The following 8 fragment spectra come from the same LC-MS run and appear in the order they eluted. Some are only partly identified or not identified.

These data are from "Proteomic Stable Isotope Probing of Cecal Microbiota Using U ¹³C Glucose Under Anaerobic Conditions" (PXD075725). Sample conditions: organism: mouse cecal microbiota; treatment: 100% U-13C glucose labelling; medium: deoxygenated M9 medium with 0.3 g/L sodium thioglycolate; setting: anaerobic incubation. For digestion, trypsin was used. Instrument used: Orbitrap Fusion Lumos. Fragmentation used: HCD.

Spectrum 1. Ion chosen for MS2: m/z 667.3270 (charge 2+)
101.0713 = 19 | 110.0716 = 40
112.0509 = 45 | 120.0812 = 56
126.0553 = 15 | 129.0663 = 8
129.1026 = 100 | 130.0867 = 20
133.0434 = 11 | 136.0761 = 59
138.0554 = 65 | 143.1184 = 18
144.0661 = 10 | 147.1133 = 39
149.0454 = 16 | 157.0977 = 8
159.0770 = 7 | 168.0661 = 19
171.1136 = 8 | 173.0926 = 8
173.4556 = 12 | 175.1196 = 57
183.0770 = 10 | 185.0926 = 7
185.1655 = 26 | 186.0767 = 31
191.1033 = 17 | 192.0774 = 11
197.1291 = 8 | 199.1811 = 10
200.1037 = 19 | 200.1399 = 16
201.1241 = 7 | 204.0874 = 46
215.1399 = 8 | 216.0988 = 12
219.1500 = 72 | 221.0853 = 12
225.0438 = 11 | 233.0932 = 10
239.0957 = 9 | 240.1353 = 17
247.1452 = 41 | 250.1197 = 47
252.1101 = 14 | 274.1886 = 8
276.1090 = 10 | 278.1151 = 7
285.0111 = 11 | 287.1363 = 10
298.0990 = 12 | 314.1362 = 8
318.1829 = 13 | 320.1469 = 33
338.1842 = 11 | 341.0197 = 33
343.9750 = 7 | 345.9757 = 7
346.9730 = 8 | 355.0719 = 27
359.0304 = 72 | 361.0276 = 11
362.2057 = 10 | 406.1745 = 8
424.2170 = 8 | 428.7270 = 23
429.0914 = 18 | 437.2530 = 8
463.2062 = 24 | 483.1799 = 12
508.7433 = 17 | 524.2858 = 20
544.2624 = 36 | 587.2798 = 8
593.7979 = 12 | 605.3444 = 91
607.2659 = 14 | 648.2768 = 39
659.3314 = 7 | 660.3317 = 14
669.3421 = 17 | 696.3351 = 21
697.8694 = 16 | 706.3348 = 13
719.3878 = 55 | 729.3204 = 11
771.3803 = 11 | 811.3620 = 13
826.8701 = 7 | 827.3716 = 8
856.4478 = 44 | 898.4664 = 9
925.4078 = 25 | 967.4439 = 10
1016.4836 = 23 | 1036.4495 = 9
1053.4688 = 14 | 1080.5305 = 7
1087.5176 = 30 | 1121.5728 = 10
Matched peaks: nothing assigned
Match: none found
Part of the spectrum fits: NYQNDGDSVYR (2+), giving y1 175.12, b2 278.12, y2 338.18, b3 406.17, y3 437.25, y4 524.29, y6 696.34, y7 811.36

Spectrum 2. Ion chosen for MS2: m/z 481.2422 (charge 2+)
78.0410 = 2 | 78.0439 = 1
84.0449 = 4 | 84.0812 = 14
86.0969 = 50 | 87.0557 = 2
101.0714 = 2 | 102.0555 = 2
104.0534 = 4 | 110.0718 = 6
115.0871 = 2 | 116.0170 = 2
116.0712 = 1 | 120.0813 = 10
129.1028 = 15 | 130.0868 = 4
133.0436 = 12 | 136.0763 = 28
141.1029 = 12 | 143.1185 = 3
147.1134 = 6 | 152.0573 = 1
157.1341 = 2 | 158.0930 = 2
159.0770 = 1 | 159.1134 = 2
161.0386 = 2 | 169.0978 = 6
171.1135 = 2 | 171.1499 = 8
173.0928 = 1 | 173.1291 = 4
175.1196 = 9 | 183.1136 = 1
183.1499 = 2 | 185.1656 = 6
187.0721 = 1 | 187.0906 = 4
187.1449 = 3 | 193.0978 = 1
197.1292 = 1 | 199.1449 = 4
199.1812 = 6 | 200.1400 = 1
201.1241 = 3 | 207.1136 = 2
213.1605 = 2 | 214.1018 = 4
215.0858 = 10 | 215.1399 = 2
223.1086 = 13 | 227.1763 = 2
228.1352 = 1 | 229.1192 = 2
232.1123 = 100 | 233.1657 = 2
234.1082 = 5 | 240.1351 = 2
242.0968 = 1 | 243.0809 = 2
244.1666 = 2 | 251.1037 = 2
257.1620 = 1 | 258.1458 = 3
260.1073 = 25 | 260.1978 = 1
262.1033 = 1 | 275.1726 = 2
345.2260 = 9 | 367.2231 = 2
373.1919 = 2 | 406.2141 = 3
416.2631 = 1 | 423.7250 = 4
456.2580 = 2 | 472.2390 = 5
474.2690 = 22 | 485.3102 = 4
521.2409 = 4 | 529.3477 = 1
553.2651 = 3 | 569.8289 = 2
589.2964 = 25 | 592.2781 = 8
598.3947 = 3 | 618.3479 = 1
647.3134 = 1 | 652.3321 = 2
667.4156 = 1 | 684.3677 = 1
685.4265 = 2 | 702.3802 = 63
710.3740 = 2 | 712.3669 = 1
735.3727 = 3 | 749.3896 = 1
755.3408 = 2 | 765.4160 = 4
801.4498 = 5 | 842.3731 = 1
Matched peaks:
175.12 → y1 +R
345.23 → y3 +GI
474.27 → y4 +E
589.30 → y5 +D
702.38 → y6 +L
801.45 → y7 +V
260.11 → b2 +C(+57.02)V
373.19 → b3 +L
158.09 → y1-17
456.26 → y4-18
684.37 → y6-18
242.10 → b2-18
133.04 → a1
232.11 → a2
472.24 → prec-18^2+
143.12 → int. GI-28
159.08 → int. EG-28
171.11 → int. GI
185.17 → int. VL-28
187.07 → int. EG
201.12 → int. LD-28
213.16 → int. VL
229.12 → int. LD
84.04 → imm(E-18)
86.10 → imm(L/I)
102.06 → imm(E)
Match: C(+57.02)VLDEGIR
Match probability: 0.95
Calculated monoisotopic mass: 960.4699 Da
Cleavages seen: 6 of 7
Order not shown by the fragments: G6-I7
Looks chimeric with: KVVTGLSYADMQK (3+), giving y1 147.11, y2 275.17, y3 406.21, b5 485.31, y4 521.24, y5 592.28, b6 598.39, b7 685.43, y6 755.34, y7 842.37

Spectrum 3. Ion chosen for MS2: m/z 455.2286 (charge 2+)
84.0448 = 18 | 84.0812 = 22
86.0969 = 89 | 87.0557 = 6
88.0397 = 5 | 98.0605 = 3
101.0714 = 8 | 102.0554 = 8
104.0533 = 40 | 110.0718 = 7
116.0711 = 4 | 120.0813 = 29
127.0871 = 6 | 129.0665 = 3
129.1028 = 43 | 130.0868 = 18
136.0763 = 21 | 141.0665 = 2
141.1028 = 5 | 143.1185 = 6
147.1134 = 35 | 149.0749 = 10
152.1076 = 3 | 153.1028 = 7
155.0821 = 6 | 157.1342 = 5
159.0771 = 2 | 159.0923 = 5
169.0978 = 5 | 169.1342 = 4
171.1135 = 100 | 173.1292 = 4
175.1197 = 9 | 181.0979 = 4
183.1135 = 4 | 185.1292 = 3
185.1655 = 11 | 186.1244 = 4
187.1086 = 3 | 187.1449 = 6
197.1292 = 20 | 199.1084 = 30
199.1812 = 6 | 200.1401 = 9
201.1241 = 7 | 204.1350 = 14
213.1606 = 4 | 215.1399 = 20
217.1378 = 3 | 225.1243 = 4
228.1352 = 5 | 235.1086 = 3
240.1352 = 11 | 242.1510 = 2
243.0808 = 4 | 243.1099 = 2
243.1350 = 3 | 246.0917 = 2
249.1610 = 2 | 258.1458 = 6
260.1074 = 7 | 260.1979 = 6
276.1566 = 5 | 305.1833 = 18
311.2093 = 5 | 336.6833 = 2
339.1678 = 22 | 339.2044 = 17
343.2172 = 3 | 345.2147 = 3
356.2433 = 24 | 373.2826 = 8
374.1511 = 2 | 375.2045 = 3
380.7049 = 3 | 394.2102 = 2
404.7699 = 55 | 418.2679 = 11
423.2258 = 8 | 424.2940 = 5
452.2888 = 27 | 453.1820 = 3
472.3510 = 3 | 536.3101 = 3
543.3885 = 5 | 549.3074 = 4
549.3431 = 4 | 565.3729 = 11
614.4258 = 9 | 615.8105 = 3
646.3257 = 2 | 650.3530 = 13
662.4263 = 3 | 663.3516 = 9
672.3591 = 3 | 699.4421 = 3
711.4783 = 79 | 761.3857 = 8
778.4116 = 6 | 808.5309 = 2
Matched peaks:
147.11 → y1 +K
276.16 → y2 +E
423.23 → y3 +F
536.31 → y4 +L
650.35 → y5 +N
778.41 → y6 +Q
260.11 → b2 +MQ
374.15 → b3 +N
129.10 → y1-18
130.09 → y1-17
258.15 → y2-18
761.39 → y6-17
380.70 → y6-18^2+
243.08 → b2-17
375.20 → int. NLF
84.04 → imm(E-18)
84.08 → imm(K-17)
86.10 → imm(L/I)
87.06 → imm(N)
101.07 → imm(Q)
102.06 → imm(E)
104.05 → imm(M)
120.08 → imm(F)
Match: MQNLFEK
Match probability: 0.90
Calculated monoisotopic mass: 908.4426 Da
Cleavages seen: 6 of 6
Order not shown by the fragments: none
Looks chimeric with: TPPAAVLLK (2+), giving b2 199.11, y2 260.20, y3 373.28, y4 472.35, y5 543.39, y6 614.43, y7 711.48, y8 808.53

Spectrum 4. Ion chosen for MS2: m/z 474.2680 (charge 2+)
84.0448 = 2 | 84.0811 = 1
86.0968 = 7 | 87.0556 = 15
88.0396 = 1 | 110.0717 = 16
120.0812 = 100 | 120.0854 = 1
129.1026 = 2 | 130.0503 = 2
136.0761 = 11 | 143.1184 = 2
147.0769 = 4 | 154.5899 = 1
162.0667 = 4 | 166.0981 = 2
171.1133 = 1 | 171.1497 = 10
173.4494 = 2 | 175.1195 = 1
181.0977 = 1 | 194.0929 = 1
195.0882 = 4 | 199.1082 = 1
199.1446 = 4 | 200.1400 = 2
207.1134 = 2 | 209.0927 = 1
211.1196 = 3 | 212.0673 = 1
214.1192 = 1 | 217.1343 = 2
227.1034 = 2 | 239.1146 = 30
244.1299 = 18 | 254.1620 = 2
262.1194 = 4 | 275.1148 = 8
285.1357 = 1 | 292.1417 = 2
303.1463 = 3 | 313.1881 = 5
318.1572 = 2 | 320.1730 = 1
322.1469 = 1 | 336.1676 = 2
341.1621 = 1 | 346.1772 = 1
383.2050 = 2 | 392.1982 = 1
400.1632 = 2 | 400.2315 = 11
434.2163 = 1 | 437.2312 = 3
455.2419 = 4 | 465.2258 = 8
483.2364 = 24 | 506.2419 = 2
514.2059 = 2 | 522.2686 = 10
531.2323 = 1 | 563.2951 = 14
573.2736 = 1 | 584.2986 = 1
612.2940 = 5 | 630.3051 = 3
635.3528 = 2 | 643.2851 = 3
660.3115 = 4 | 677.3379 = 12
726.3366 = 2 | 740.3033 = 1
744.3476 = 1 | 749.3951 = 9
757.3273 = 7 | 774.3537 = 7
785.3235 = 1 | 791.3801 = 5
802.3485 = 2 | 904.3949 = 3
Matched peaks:
175.12 → y1 +R
522.27 → y4 +PSY
635.35 → y5 +I
749.40 → y6 +N
199.14 → b2 +VV
313.19 → b3 +N
320.17 → y2-18
171.15 → a2
86.10 → imm(L/I)
87.06 → imm(N)
136.08 → imm(Y)
Match: VVNIPSYR
Match probability: 0.40

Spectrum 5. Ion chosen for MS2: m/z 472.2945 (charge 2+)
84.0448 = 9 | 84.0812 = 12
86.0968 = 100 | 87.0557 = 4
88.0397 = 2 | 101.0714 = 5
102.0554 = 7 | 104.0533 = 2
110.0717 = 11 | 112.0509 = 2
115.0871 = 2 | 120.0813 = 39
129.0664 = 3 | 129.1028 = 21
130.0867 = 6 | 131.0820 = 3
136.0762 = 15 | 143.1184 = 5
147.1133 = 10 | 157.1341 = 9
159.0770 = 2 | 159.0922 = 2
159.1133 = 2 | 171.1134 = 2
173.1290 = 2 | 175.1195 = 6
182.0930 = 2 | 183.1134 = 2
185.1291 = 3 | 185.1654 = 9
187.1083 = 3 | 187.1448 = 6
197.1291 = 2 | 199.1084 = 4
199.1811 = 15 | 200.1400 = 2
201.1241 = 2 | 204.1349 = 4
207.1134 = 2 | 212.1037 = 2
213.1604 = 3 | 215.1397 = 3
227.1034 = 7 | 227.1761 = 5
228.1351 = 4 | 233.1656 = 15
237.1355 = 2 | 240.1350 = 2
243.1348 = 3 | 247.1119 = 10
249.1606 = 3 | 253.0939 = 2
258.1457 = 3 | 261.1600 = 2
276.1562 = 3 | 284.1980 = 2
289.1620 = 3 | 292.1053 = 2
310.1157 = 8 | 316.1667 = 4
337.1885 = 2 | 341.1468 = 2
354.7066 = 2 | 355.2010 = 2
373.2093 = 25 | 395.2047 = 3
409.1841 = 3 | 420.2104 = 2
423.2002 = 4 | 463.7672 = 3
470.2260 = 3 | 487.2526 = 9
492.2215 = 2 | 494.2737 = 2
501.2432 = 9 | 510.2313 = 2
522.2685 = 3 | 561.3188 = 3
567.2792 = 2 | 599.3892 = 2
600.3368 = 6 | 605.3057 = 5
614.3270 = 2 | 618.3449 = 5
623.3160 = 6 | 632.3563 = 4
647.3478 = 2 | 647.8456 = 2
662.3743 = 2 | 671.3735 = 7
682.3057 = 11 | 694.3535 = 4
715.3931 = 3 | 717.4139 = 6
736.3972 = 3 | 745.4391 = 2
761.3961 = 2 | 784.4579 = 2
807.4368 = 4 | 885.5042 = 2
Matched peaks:
147.11 → y1 +K
618.34 → y6
717.41 → y7 +V
227.18 → b2 +LI
129.10 → y1-18
130.09 → y1-17
200.14 → y2-18
201.12 → y2-17
600.34 → y6-18
199.18 → a2
284.20 → int. IVA
84.08 → imm(K-17)
86.10 → imm(L/I)
88.04 → imm(D)
Match: LIVAITDAK
Match probability: 0.40

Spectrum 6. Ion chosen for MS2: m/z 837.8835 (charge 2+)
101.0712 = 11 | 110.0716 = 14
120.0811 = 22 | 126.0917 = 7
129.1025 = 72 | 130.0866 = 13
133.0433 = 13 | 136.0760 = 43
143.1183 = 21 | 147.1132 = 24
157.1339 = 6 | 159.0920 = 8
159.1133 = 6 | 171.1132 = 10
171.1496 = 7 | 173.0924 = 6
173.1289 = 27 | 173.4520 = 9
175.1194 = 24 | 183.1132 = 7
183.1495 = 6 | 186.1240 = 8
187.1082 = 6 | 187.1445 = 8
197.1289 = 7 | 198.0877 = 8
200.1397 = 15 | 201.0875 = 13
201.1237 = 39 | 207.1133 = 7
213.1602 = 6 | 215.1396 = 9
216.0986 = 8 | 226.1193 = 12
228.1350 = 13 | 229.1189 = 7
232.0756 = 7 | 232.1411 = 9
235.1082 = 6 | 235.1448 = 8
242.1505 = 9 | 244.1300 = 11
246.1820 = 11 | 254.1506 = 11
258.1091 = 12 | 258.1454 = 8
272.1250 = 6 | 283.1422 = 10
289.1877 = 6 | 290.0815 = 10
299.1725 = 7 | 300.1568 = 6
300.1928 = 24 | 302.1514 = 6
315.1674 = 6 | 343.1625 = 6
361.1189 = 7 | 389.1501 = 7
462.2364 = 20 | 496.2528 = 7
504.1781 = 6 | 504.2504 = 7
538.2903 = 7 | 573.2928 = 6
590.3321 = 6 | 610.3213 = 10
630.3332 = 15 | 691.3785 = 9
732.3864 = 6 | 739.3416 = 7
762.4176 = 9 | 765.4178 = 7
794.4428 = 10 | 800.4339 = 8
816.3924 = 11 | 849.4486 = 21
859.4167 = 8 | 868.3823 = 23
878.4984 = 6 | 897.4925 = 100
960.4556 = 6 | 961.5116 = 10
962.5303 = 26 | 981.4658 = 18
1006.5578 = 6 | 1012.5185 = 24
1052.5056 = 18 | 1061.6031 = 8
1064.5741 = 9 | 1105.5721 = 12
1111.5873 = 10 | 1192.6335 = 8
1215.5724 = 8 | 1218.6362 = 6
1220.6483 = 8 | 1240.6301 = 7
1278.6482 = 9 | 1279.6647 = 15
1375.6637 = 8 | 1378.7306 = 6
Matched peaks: nothing assigned
Match: no peptide assigned

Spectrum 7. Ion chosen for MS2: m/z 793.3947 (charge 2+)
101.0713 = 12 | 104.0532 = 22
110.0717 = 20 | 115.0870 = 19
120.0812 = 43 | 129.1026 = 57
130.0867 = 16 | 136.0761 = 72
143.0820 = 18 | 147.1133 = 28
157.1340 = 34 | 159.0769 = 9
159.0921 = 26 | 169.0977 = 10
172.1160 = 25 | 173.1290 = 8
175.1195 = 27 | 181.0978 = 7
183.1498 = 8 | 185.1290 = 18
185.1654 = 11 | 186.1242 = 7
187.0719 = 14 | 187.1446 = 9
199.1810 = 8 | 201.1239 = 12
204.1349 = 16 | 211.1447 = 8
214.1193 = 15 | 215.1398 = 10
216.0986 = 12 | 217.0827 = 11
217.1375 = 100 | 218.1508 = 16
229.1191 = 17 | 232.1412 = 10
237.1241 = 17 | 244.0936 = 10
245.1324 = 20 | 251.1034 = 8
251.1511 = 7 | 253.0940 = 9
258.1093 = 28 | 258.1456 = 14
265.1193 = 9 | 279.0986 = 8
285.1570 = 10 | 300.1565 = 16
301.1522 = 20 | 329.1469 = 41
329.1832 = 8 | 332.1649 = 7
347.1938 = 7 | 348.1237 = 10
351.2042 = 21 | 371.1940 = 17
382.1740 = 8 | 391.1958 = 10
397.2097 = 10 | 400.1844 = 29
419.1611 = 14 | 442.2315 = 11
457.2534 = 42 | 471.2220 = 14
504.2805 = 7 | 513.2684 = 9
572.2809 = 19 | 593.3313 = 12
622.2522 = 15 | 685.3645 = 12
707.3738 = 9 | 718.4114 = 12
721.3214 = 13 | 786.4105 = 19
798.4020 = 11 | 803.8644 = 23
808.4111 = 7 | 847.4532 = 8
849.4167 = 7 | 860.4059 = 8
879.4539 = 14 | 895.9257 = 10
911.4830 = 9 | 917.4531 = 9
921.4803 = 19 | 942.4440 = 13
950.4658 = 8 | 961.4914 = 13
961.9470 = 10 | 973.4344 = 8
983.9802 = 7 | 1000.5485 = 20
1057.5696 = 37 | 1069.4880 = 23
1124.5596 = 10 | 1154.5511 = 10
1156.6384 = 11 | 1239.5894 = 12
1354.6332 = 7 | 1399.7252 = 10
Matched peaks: nothing assigned
Match: none found

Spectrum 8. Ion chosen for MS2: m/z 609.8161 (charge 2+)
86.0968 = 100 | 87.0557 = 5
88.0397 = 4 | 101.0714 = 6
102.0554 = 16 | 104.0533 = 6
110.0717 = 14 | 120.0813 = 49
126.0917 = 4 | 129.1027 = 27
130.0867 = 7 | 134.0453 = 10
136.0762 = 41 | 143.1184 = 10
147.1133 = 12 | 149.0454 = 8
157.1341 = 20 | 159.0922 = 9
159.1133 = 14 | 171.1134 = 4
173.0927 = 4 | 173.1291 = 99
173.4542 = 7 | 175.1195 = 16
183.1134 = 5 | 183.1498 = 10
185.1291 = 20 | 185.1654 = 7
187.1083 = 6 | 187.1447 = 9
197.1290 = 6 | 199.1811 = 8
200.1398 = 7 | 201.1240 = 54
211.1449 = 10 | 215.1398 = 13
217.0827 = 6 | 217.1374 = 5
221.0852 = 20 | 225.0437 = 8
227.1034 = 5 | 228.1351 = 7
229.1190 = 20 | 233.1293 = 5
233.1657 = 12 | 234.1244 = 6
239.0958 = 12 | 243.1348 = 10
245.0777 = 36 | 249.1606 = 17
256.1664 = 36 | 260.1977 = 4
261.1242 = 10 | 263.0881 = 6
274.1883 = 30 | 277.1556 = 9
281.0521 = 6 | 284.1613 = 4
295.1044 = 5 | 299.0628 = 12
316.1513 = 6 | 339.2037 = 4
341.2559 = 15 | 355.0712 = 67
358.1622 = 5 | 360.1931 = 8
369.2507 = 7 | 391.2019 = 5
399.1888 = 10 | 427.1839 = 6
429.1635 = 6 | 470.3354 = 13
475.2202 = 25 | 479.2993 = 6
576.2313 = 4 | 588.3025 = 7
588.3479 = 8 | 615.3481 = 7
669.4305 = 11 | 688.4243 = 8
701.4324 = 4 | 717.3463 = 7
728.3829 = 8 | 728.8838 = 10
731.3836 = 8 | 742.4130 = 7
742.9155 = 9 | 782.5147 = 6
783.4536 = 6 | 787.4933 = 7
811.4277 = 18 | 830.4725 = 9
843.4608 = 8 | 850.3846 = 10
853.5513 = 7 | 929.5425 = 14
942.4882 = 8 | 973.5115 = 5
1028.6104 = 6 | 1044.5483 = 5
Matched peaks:
134.05 → y1 +D
263.09 → y2 +E
850.38 → y7
185.13 → b2 +LA
256.17 → b3 +A
369.25 → b4 +I
843.46 → b8
245.08 → y2-18
358.16 → y3-18
157.13 → a2
341.26 → a4
360.19 → int. PYV
475.22 → int. PYVD
588.30 → int. PYVDL
717.35 → int. PYVDLE
86.10 → imm(L/I)
88.04 → imm(D)
102.06 → imm(E)
136.08 → imm(Y)
Match: LAAIPYVDLED
Match probability: 0.75